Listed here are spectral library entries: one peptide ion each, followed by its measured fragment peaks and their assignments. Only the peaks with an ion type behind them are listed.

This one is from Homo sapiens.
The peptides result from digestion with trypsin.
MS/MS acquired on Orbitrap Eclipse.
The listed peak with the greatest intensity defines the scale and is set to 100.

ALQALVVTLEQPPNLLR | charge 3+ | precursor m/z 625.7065
(157.133,24) "a2"
(175.119,7) "y1"
(185.128,19) "b2"
(284.197,4) "int(ALV)"
(288.202,20) "y2"
(313.186,16) "b3"
(355.221,36) "y6 2+"
(384.225,11) "b4"
(497.307,6) "b5"
(596.377,14) "b6"
(612.384,19) "y5"
(695.440,5) "b7"
(709.437,100) "y6"
(778.483,4) "b8-H2O"
(796.496,5) "b8"
(820.465,7) "y7-NH3"
(837.497,18) "y7"
(949.503,7) "y8-NH3"
(966.534,19) "y8"
(1180.673,9) "y10"
Estimated confidence: 0.99

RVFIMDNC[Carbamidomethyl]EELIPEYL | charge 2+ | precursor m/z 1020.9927
(120.080,3) "Imm-F"
(136.076,4) "Imm-Y"
(199.106,10) "int(PE-CO)"
(227.102,38) "int(PE)"
(259.092,2) "int(EE)"
(293.111,3) "int(EY)"
(295.165,19) "y2"
(390.166,18) "int(PEY)"
(503.249,4) "y4-H2O"
(516.329,3) "b4"
(521.260,45) "y4"
(647.367,3) "b5"
(647.774,4) "b10 2+"
(762.399,8) "b6"
(876.447,3) "b7"
(1036.477,3) "b8"
(1147.554,2) "y9-H2O"
(1165.501,4) "b9"
(1294.556,20) "b10"
(1379.644,6) "a11"
(1407.641,34) "b11"
(1492.729,58) "a12"
(1503.724,3) "b12-NH3"
(1520.725,100) "b12"
(1746.805,3) "b14"
Estimated confidence: 0.99

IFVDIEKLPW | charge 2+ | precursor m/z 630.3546
(120.080,39) "Imm-F"
(159.091,5) "Imm-W"
(205.097,6) "y1"
(215.102,6) "int(VD)"
(219.149,13) "int(FV-CO)"
(229.118,5) "int(DI)"
(233.164,100) "a2"
(247.146,6) "int(FV)"
(258.146,9) "int(EK)"
(261.159,90) "b2"
(302.150,93) "y2"
(358.162,7) "int(DIE)"
(360.232,8) "b3"
(362.173,8) "int(FVD)"
(371.227,11) "int(IEK)"
(415.234,12) "y3"
(457.232,15) "int(VDIE)"
(475.256,16) "b4"
(484.313,11) "int(IEKL)"
(486.255,13) "int(DIEK)"
(543.331,9) "y4"
(672.371,11) "y5"
(785.461,8) "y6"
(827.473,6) "b7-H2O"
(845.474,25) "b7"
(900.479,17) "y7"
(940.552,7) "b8-H2O"
(958.563,25) "b8"
(981.533,7) "y8-H2O"
(999.551,17) "y8"
Estimated confidence: 0.99